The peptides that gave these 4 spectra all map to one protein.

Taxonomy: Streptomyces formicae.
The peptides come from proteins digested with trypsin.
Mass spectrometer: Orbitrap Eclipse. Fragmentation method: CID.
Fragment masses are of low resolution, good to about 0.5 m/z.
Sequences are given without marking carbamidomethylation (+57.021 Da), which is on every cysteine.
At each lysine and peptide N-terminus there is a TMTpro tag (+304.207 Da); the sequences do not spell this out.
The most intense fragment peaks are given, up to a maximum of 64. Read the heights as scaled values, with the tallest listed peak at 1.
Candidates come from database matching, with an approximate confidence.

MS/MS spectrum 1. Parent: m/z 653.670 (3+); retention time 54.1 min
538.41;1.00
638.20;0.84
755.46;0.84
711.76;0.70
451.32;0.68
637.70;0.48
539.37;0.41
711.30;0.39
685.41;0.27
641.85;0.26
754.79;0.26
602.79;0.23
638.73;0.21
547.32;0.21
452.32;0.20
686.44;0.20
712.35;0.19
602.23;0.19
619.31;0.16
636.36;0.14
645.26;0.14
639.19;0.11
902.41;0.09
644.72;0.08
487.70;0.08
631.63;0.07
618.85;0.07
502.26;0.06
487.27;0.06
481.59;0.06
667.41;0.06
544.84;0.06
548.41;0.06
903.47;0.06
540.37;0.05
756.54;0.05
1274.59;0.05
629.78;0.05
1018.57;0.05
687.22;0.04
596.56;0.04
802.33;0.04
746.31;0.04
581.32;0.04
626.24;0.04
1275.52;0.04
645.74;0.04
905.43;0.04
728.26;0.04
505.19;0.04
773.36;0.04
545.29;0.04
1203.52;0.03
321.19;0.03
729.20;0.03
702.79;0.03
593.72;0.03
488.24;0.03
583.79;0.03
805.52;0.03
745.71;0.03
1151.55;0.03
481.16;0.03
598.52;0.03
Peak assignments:
451.32 → y1 +K
538.41 → y2 +S
685.41 → y3 +F
547.32 → b2 +NQ
773.36 → b4 +PE
902.41 → b5 +E
487.70 → b6²⁺ +A
544.84 → b7²⁺ +D
1203.52 → b8 +D
602.23 → b8²⁺
1274.59 → b9 +A
638.20 → b9²⁺
711.76 → b10²⁺ +F
754.79 → b11²⁺ +S
667.41 → y3-H2O
452.32 → y1 iso1
539.37 → y2 iso1
548.41 → b2 iso1
903.47 → b5 iso1
1275.52 → b9 iso1
Proposed sequence: NQPEEADDAFSK, probability 0.99

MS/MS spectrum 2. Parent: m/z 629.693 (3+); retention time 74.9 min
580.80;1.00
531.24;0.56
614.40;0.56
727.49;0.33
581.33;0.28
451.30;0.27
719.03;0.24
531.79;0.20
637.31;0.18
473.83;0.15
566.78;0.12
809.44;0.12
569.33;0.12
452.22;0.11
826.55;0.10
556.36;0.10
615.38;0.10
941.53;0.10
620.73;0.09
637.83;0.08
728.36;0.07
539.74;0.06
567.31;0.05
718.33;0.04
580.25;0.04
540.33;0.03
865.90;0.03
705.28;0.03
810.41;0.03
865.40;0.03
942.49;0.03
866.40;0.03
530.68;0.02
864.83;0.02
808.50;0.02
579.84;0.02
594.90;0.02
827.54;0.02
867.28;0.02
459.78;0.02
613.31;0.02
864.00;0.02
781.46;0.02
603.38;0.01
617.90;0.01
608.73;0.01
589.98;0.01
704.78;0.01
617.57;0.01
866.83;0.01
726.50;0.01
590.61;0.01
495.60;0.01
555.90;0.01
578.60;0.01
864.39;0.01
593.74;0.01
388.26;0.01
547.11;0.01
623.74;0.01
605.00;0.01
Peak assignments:
451.30 → y1 +K
614.40 → y2 +Y
727.49 → y3 +L
826.55 → y4 +V
941.53 → y5 +D
539.74 → y6²⁺ +H
809.44 → b4
473.83 → b5²⁺ +H
531.24 → b6²⁺ +D
580.80 → b7²⁺ +V
637.31 → b8²⁺ +L
719.03 → b9²⁺ +Y
808.50 → y4-H2O
615.38 → y2 iso1
728.36 → y3 iso1
810.41 → b4 iso1
827.54 → y4 iso1
942.49 → y5 iso1
Proposed sequence: FPPYHDVLYK, probability 0.99

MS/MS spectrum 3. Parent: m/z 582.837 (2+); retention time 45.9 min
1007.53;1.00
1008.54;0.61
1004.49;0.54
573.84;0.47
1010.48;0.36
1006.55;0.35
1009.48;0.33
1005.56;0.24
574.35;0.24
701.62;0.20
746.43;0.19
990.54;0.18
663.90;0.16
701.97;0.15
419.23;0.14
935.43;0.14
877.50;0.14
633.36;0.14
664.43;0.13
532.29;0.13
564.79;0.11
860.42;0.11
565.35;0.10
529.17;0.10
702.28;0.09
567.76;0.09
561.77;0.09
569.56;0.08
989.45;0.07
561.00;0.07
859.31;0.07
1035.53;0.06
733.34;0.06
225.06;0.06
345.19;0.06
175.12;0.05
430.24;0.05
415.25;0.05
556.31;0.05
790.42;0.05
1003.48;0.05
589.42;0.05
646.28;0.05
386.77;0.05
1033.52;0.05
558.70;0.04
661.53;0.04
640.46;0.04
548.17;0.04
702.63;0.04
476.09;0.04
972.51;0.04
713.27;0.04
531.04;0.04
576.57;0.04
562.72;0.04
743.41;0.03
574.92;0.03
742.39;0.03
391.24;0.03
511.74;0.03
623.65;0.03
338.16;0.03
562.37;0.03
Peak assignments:
175.12 → y1 +R
633.36 → y7
746.43 → y8 +L
419.23 → b1 +N
532.29 → b2 +L
589.42 → b3 +G
646.28 → b4 +G
733.34 → b5 +S
790.42 → b6 +G
877.50 → b7 +S
990.54 → b8 +L
415.25 → y4-NH3
860.42 → b7-NH3
972.51 → b8-H2O
391.24 → a1
573.84 → parent-H2O²⁺
Proposed sequence: NLGGSGSLR, probability 0.99

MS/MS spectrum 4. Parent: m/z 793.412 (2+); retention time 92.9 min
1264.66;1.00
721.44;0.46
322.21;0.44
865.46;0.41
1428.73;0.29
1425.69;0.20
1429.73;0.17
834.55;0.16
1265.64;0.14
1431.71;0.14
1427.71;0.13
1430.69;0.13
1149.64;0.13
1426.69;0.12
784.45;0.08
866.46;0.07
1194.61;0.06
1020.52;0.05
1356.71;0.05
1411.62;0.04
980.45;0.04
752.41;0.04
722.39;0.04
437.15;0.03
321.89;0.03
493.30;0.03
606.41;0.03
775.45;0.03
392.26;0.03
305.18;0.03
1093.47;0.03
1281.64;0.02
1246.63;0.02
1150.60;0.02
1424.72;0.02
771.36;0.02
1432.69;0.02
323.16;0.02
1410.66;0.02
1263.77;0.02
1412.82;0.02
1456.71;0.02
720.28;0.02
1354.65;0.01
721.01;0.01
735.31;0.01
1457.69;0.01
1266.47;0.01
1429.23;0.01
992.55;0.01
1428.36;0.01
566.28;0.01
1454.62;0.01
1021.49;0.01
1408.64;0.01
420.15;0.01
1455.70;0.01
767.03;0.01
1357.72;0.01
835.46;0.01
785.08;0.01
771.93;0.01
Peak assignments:
322.21 → y2 +FR
437.15 → y3 +D
566.28 → y4 +E
752.41 → y5 +W
865.46 → y6 +I
980.45 → y7 +D
1093.47 → y8 +L
1194.61 → y9 +T
392.26 → b1 +S
493.30 → b2 +T
606.41 → b3 +L
721.44 → b4 +D
834.55 → b5 +I
1020.52 → b6 +W
1149.64 → b7 +E
1264.66 → b8 +D
1411.62 → b9 +F
305.18 → y2-NH3
1246.63 → b8-H2O
784.45 → parent-H2O²⁺
722.39 → b4 iso1
835.46 → b5 iso1
866.46 → y6 iso1
1021.49 → b6 iso1
1150.60 → b7 iso1
1265.64 → b8 iso1
1412.82 → b9 iso1
Proposed sequence: STLDIWEDFR, probability 0.99

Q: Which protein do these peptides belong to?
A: Putative membrane protein (KY5_2011c, A0A291Q5N9).

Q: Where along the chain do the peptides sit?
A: STLDIWEDFR (92-101), NLGGSGSLR (138-146), FPPYHDVLYK (160-169), NQPEEADDAFSK (170-181).

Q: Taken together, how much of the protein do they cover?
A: The peptides cover 41 of the 261 residues, i.e. 16%.